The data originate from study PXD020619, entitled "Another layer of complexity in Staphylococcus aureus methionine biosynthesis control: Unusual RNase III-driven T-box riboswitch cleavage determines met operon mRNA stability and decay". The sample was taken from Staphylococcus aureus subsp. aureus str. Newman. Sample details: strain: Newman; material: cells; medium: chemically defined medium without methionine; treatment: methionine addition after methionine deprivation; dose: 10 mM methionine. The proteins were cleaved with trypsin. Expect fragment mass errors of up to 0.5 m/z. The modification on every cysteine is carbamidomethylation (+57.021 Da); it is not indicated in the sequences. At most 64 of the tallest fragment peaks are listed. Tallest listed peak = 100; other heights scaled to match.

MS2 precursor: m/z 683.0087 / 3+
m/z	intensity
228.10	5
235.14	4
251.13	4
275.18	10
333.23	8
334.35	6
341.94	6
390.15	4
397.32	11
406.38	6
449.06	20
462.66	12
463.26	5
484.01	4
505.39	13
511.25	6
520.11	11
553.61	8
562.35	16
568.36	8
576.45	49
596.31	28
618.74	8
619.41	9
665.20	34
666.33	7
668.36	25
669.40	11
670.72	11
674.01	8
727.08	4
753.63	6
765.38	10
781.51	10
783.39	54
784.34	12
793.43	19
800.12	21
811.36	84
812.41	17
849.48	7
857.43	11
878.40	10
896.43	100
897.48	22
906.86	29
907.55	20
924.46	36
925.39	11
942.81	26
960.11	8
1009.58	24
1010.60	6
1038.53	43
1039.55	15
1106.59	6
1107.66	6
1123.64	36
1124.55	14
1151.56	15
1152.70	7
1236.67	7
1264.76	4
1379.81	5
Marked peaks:
- y2, 275.18
- y3, 390.15
- y5, 668.36
- y6, 783.39
- y7, 896.43
- y8, 1009.58
- y9, 1123.64
- y9^2+, 562.35
- y10, 1236.67
- y10^2+, 618.74
- y13^2+, 800.12
- y14^2+, 857.43
- y15^2+, 906.86
- b2, 235.14
- b5, 596.31
- b7, 811.36
- b7^2+, 406.38
- b8, 924.46
- b8^2+, 462.66
- b9, 1038.53
- b9^2+, 520.11
- b10, 1151.56
- b10^2+, 576.45
- b11, 1264.76
- b12, 1379.81
- y6-18, 765.38
- y9-17, 1106.59
- y11-18^2+, 674.01
- b7-18, 793.43
- a5, 568.36
- y8^2+ or y4, 505.39
- y5 M+1, 669.40
- y6 M+1, 784.34
- b7 M+1, 812.41
- y7 M+1, 897.48
- b8 M+1, 925.39
- y8 M+1, 1010.60
- b9 M+1, 1039.55
- y9 M+1, 1124.55
- b10 M+1, 1152.70
Match: [Delta:H(2)C(2)]-HAVDFSQINILDYDDKK, 0.85
Modified residues: an acetaldehyde adduct on the N-terminus
Theoretical neutral mass: 2046.0058 Da
Error: -0.8 ppm
Share of listed intensity explained: 77%
Bond coverage: 12 of 16
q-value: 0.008
Protein: Uncharacterized protein (NWMN_1746, A0A0H3KHB9)
Position in protein: 56-72
Protein's organism: Staphylococcus aureus
Observed mass: 2046.004 Da
Residues whose order the peaks leave open: H1-A2, S6-Q7, Y13-D14